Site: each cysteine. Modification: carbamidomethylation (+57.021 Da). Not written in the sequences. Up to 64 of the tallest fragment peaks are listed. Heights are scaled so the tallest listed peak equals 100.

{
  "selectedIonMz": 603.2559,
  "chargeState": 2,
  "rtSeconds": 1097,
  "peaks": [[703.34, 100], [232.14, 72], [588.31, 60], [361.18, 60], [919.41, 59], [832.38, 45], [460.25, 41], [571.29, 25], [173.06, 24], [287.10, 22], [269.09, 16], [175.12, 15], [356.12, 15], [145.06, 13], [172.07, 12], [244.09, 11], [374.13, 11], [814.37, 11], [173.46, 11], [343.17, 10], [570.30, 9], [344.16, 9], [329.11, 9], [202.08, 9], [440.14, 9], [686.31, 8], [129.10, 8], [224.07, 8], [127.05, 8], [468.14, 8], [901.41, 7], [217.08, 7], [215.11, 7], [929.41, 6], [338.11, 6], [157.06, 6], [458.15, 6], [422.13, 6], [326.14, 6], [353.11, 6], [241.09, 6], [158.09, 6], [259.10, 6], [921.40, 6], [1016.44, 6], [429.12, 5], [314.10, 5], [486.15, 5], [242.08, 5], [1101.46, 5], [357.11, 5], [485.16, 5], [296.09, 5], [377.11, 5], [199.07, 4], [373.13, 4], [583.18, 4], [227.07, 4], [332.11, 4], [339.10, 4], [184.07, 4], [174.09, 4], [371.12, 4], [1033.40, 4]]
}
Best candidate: DGNSEDQVEGR
Reliability: near certain
Other contenders: none in contention
Calculated mass: 1204.4956 Da
Bond coverage: 9 of 10
Protein match: Protein phosphatase 1 regulatory subunit 1B (Ppp1r1b, Q60829)
Observed mass: 1204.497 Da
Residues whose order the peaks leave open: D1-G2
Annotated peaks: a2 (145.06) | y1-NH3 (158.09) | internal GN (172.07) | b2 (173.06) | internal NS-CO (174.09) | y1 (175.12) | internal NS-H2O (184.07) | internal SE-H2O (199.07) | internal NS (202.08) | y2-NH3 (215.11) | internal SE (217.08) | y2 (232.14) | internal DQ (244.09) | a3 (259.10) | b3-H2O (269.09) | b3 (287.10) | internal SED-H2O (314.10) | internal SED (332.11) | y3-NH3 (344.16) | b4-H2O (356.12) | b4-NH3 (357.11) | y3 (361.18) | internal EDQ (373.13) | b4 (374.13) | y4 (460.25) | b5-H2O (485.16) | b5-NH3 (486.15) | y5-H2O (570.30) | y5-NH3 (571.29) | y5 (588.31) | y6-NH3 (686.31) | y6 (703.34) | y7-H2O (814.37) | y7 (832.38) | y8 (919.41)

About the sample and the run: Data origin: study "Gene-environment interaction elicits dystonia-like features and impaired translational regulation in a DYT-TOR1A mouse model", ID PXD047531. In terms of species, the sample is from Mus musculus. The study tests whether a peripheral nerve crush injury triggers dystonia-like movement in mice carrying the DYT-TOR1A knock-in mutation, compared with wild-type mice. Cortex, striatum and cerebellum from injured and naive animals were profiled by proteomics as part of a multi-omic analysis. Sample details: material: cerebral cortex; treatment: naive (no nerve injury); fraction: 5. Protein digestion was performed with trypsin. Spectra were acquired by HCD fragmentation; the instrument was Orbitrap Fusion.